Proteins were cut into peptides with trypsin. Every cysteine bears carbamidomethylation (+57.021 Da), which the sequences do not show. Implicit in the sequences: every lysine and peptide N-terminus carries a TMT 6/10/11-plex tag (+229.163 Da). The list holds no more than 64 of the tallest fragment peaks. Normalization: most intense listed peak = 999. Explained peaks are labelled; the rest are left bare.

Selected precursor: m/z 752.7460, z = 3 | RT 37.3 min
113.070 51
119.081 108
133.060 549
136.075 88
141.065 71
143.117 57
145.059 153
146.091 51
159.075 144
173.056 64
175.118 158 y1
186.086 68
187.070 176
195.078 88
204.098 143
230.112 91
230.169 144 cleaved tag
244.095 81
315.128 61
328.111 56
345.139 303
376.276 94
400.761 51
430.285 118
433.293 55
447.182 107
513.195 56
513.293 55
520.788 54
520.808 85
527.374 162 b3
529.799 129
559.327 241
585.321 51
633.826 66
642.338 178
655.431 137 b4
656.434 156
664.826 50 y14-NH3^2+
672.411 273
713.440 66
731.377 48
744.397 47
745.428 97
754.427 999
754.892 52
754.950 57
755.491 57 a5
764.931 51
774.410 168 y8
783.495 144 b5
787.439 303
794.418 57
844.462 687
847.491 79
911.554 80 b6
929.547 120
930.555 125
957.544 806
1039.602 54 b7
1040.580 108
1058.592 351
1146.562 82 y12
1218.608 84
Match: ALLQQQQAGSDLGTLEGAAR
Posterior probability: 0.90
Elemental formula: C92[13C]4H163N28[15N]O33; Intensity explained: 13%; Bond coverage: 8 of 19; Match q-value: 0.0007; Protein: Uncharacterized protein (HaLaN_21628, A0A699ZWG0); Residues: 126-145; Measured neutral mass: 2255.216 Da; Residues the ladder does not order: A1-L3, G9-L12, G13-A19